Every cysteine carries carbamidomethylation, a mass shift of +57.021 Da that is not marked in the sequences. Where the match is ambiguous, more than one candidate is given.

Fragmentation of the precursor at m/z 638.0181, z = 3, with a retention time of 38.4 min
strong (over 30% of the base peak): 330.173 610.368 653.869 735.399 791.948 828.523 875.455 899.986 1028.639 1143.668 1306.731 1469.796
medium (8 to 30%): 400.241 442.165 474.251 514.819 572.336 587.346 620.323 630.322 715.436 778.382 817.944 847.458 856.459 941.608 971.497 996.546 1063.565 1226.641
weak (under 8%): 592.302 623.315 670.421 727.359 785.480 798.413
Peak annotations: 474.25: y4+; 587.35: y5+ +L; 715.44: y6+ +K; 828.52: y7+ +L; 941.61: y8+ +L; 1028.64: y9+ +S; 514.82: y9++; 1143.67: y10+ +D; 572.34: y10++; 1306.73: y11+ +Y; 653.87: y11++; 1469.80: y12+ +Y; 735.40: y12++; 791.95: y13++ +I; 856.46: y14++ +E; 899.99: y15++ +S; 847.46: y14-H2O++; 442.17: int(YYD)
First choice: LSEIYYDSLLKLTEPK
ID confidence: very strong, 99%
Modifications: none; Elemental formula: C89H142N18O28; Precursor error: +4.4 ppm; Share of listed intensity explained: 72%; Bonds covered: 12 of 15; Residues the ladder does not order: T13-K16

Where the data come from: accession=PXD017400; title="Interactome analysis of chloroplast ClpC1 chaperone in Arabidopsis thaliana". Sampled organism(s): Arabidopsis thaliana. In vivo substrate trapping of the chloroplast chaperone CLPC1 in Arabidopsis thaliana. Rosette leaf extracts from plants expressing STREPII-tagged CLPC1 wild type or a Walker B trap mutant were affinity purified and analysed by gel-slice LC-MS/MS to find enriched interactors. Proteins were proteolysed with trypsin. The instrument was Q Exactive.